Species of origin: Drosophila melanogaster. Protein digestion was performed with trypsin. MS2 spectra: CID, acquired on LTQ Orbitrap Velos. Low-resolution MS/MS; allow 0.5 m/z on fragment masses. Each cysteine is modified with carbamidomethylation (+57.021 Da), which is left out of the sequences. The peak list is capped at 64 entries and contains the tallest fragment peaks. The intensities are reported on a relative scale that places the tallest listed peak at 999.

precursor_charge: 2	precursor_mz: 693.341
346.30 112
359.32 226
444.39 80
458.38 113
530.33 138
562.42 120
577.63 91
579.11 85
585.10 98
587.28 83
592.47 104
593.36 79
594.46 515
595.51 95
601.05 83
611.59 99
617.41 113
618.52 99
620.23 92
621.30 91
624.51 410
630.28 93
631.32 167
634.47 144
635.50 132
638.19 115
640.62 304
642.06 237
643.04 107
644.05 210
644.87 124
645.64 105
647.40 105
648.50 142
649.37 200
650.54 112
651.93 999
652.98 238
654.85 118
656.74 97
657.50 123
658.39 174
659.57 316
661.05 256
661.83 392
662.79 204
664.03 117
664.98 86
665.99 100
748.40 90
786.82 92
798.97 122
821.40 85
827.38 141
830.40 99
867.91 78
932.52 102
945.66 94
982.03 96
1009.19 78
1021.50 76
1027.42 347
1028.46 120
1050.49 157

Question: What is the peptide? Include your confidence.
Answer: VVHQTM(+15.99)SEVPDK (99%)

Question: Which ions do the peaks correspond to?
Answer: [(359.32, "y3"), (458.38, "y4"), (587.28, "y5"), (821.40, "y7"), (1050.49, "y9"), (594.46, "y10++"), (1027.42, "b9"), (1028.46, "b9 iso1")]